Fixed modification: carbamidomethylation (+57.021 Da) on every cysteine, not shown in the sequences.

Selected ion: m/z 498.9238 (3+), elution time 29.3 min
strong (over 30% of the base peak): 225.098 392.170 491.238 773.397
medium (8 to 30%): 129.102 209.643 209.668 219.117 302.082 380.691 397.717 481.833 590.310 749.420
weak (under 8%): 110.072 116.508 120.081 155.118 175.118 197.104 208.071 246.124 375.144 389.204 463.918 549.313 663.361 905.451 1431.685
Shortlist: {"IIHNANNQVVGCR": "very strong"}
Elemental formula: C61H103N23O19S
Share of listed intensity explained: 48%
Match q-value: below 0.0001
Protein match: Alpha-glycerophosphate oxidase (BSQ49_00485, A0A3Q8CJF4)
Location: 205-217
Taxon: Liquorilactobacillus hordei
Precursor neutral mass: 1493.750 Da
Peak labels:
- 110.072: imm(H)
- 175.118: y1
- 246.124: y4²⁺
- 375.144: y3-NH3
- 380.691: b7-NH3²⁺
- 389.204: b7²⁺
- 392.170: y3
- 491.238: y4
- 549.313: b5
- 590.310: y5
- 663.361: b6
- 905.451: b8

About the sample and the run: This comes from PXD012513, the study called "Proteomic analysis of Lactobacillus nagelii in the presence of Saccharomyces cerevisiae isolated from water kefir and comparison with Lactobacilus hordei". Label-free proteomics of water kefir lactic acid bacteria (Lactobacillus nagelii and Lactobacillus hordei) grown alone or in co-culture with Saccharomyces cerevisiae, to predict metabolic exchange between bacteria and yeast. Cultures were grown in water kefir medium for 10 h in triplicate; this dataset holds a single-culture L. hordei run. The sample: organism: Liquorilactobacillus hordei; strain: TMW 1.1822; material: whole culture cells; treatment: none (single culture); time: 10 hour; medium: water kefir medium. The protein sample was treated with trypsin for digestion. Setup: Q Exactive HF, HCD.